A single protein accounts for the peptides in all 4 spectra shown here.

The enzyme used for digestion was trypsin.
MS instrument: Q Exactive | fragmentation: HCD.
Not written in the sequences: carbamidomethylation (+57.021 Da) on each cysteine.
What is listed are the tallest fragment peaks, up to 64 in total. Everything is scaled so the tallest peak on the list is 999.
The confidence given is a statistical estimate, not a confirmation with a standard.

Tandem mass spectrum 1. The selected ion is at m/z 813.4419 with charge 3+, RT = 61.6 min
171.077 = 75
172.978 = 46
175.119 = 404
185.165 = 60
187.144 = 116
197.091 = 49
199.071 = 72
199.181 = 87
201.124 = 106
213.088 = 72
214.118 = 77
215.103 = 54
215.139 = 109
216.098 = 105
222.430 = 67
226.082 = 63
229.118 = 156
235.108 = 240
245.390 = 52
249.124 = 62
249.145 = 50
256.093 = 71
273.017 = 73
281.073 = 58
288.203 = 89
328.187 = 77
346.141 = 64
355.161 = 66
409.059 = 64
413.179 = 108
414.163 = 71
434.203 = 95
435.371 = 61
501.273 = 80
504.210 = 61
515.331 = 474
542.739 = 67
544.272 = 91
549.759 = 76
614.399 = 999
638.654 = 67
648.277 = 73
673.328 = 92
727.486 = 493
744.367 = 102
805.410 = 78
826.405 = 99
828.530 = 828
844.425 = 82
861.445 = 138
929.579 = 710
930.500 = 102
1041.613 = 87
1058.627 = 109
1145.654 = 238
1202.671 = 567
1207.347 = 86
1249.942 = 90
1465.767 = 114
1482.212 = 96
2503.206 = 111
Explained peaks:
mz,ion
175.119,y1
288.203,y2
515.331,y4
614.399,y5
727.486,y6
828.530,y7
929.579,y8
1058.627,y9
1145.654,y10
1202.671,y11
201.124,b2
544.272,b5
861.445,b8
673.328,b6-18
744.367,b7-18
844.425,b8-17
187.144,int. TI-28
214.118,int. VN
215.139,int. TI
216.098,int. SQ
229.118,int. ID
249.124,int. TF
328.187,int. VID
434.203,int. NTFA
Best hit: LSQNTFAVIDFGSETTIVNILR
Assignment confidence: strong, 90%
Other possibilities: none close

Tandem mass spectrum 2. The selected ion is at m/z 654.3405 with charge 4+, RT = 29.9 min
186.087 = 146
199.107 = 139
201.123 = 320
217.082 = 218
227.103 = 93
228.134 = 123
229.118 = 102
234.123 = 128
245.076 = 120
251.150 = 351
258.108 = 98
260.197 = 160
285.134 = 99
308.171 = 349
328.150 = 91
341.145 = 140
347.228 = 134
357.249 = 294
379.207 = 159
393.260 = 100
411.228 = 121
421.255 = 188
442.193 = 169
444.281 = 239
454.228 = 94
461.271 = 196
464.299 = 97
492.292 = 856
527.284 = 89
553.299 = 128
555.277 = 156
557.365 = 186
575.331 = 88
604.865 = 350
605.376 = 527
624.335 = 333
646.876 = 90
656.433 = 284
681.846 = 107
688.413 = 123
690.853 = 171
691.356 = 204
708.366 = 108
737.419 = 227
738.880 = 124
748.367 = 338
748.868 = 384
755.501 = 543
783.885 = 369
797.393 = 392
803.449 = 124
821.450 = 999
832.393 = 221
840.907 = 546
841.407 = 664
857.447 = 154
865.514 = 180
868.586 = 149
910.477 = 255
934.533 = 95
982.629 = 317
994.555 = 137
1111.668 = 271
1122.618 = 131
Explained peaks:
mz,ion
260.197,y2
347.228,y3
461.271,y4
624.335,y5
737.419,y6
865.514,y7
994.555,y8
1122.618,y9
690.853,y11^2+
748.367,y12^2+
783.885,y13^2+
840.907,y14^2+
251.150,b2
308.171,b3
421.255,b4
492.292,b5
605.376,b6
821.450,b8
411.228,b8^2+
934.533,b9
553.299,y9-17^2+
681.846,y11-18^2+
832.393,y14-17^2+
688.413,b7-18
393.260,a4
464.299,a5
186.087,int. NA
201.123,int. SI
217.082,int. TD
228.134,int. IN
229.118,int. DI
245.076,int. DE
258.108,int. EQ
379.207,int. HGLA
691.356,y11^2+ iso1
748.868,y12^2+ iso1
841.407,y14^2+ iso1
Best hit: IHGLALTDINADEEQEKIYNSIK
Assignment confidence: very strong, 99%
Other possibilities: none close

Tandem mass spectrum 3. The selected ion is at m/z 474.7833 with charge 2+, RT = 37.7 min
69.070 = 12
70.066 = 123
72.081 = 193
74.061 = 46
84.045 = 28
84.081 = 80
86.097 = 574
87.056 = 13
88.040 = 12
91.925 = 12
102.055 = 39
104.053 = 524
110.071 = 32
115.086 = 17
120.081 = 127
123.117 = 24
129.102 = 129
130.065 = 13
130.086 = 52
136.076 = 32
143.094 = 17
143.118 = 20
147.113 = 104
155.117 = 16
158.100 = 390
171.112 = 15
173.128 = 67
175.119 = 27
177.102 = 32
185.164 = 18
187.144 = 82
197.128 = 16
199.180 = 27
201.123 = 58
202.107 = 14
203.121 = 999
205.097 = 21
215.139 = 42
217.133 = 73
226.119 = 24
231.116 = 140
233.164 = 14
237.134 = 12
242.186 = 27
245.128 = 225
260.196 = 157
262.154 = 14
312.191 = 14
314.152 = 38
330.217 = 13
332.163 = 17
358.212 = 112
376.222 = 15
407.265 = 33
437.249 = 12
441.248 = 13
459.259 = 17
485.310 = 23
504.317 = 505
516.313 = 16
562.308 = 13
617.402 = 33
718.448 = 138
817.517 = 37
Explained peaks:
mz,ion
147.113,y1
260.196,y2
407.265,y3
504.317,y4
617.402,y5
718.448,y6
817.517,y7
231.116,b2
332.163,b3
129.102,y1-18
130.086,y1-17
242.186,y2-18
314.152,b3-18
203.121,a2
173.128,int. VT-28
187.144,int. TI-28
197.128,int. TI-18
201.123,int. VT
215.139,int. TI
217.133,int. PF-28
245.128,int. PF
312.191,int. TIP
358.212,int. IPF
459.259,int. TIPF
70.066,imm(P)
72.081,imm(V)
74.061,imm(T)
84.081,imm(K-17)
86.097,imm(L/I)
104.053,imm(M)
120.081,imm(F)
Best hit: MVTIPFLK
Assignment confidence: very strong, 99%
Other possibilities: none close

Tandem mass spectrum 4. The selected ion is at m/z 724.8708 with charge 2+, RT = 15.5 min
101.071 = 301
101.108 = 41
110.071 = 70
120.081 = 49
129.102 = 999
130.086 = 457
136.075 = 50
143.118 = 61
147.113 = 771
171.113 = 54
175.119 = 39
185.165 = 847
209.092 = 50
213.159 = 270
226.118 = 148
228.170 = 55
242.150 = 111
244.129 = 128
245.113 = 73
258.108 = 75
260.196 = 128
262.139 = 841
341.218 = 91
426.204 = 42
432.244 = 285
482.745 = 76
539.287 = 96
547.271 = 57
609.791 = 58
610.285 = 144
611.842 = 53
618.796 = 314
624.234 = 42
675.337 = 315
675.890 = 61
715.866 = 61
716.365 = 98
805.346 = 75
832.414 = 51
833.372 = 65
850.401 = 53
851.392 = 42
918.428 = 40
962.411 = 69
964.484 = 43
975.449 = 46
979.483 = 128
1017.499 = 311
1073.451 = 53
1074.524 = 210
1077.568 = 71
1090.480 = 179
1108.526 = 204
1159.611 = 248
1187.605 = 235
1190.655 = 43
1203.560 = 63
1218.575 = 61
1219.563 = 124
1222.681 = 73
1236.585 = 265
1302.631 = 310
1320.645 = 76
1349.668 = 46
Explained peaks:
mz,ion
147.113,y1
262.139,y2
432.244,y4
547.271,y5
832.414,y7
979.483,y8
1108.526,y9
1236.585,y10
618.796,y10^2+
1349.668,y11
675.337,y11^2+
213.159,b2
341.218,b3
1017.499,b8
1074.524,b9
1187.605,b10
1302.631,b11
129.102,y1-18
130.086,y1-17
244.129,y2-18
245.113,y2-17
1218.575,y10-18
1219.563,y10-17
609.791,y10-18^2+
610.285,y10-17^2+
185.165,a2
1159.611,a10
715.866,parent-18^2+
716.365,parent-17^2+
143.118,int. GI-28
171.113,int. GI
242.150,int. LQ
258.108,int. QE
101.071,imm(Q)
101.108,imm(K)
120.081,imm(F)
Best hit: VLQEFREDGIDK
Assignment confidence: very strong, 99%
Other possibilities: none close

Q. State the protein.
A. Type IV pilus assembly protein PilM (Cthe_2686, A3DIV6, Acetivibrio thermocellus).

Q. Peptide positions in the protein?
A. MVTIPFLK (1-8), VLQEFREDGIDK (127-138), LSQNTFAVIDFGSETTIVNILR (200-221), IHGLALTDINADEEQEKIYNSIK (259-281).

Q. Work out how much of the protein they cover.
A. Residue count: 65 covered of 367 total (18%).